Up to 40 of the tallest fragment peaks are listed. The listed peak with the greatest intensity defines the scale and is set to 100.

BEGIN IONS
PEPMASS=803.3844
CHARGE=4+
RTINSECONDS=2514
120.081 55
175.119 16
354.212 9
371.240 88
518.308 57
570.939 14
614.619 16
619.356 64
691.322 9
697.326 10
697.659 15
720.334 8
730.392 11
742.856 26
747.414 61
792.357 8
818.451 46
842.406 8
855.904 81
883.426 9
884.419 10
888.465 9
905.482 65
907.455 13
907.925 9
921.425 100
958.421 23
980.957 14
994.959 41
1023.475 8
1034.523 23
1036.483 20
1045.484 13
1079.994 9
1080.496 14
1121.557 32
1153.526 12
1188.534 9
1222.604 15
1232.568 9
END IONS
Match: GRNEEKEDLRGEAPEMFTSESAQTFPVR [very strong]
Modified residues: none | Chemical formula: C135H212N40O49S | Monoisotopic mass: 3209.5048 Da | Backbone bonds with an ion: 14 of 27 | Protein: Thrombospondin type-1 domain-containing protein 4 (THSD4, Q6ZMP0) | Residues: 565-592 | Protein's organism: Homo sapiens | Observed mass: 3209.508 Da
Explained peaks:
m/z 120.081: immonium F
m/z 175.119: y1
m/z 354.212: y3-NH3
m/z 371.240: y3
m/z 518.308: y4
m/z 570.939: b15^3+
m/z 614.619: b16^3+
m/z 619.356: y5
m/z 697.326: b18^3+
m/z 697.659: b18^3+ M+1
m/z 730.392: y6-NH3
m/z 742.856: b13^2+
m/z 747.414: y6
m/z 818.451: y7
m/z 855.904: b15^2+
m/z 888.465: y8-NH3
m/z 905.482: y8
m/z 921.425: b16^2+
m/z 958.421: b8
m/z 994.959: b17^2+
m/z 1034.523: y9
m/z 1036.483: b18-H2O^2+
m/z 1045.484: b18^2+
m/z 1079.994: b19-H2O^2+
m/z 1080.496: b19-H2O^2+ M+1
m/z 1121.557: y10
m/z 1153.526: b20^2+
m/z 1188.534: b21-NH3^2+
m/z 1222.604: y11

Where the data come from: The sample material stems from Homo sapiens. Proteolytic enzyme: trypsin. Fragmentation method: HCD.